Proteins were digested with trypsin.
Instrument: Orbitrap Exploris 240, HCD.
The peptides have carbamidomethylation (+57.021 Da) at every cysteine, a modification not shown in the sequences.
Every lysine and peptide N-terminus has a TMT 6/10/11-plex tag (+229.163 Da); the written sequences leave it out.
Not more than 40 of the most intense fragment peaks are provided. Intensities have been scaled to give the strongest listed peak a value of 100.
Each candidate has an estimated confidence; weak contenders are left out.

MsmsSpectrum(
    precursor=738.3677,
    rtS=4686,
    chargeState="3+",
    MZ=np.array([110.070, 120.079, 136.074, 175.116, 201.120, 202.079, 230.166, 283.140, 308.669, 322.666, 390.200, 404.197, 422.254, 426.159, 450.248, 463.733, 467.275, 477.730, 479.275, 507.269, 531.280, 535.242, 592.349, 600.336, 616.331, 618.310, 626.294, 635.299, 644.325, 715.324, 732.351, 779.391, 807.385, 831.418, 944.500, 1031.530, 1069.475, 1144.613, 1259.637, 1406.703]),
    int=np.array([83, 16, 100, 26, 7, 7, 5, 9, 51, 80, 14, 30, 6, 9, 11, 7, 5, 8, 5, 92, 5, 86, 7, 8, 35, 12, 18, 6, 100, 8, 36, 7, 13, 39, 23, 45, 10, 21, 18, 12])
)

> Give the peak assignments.
175.116 [y1 +R]; 531.280 [y4 +NLE]; 618.310 [y5 +S]; 732.351 [y6 +N]; 831.418 [y7 +V]; 944.500 [y8 +L]; 1031.530 [y9 +S]; 1144.613 [y10 +L]; 1259.637 [y11 +D]; 1406.703 [y12 +F]; 450.248 [b2 +GY]; 507.269 [b3 +G]; 644.325 [b4 +H]; 322.666 [b4++]; 807.385 [b5 +Y]; 404.197 [b5++]; 477.730 [b6++ +F]; 1069.475 [b7 +D]; 535.242 [b7++]; 635.299 [b9++ +LS]; 715.324 [y6-NH3]; 626.294 [b9-H2O++]; 422.254 [a2]; 479.275 [a3]; 616.331 [a4]; 779.391 [a5]; 201.120 [internal LS]; 202.079 [internal NS]; 426.159 [internal YFD]; 110.070 [H immonium]; 120.079 [F immonium]; 136.074 [Y immonium]; 230.166 [cleaved tag]

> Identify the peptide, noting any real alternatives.
GYGHYFDLSLVNSNLER
Match probability: 99%
Other possibilities: n/a

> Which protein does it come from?
MAGUK p55 subfamily member 2 (Mpp2, Q9WV34), residues 511 to 527.

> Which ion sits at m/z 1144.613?
That peak, m/z 1144.613, is y10: the last 10 residues (LSLVNSNLER), charge 1+.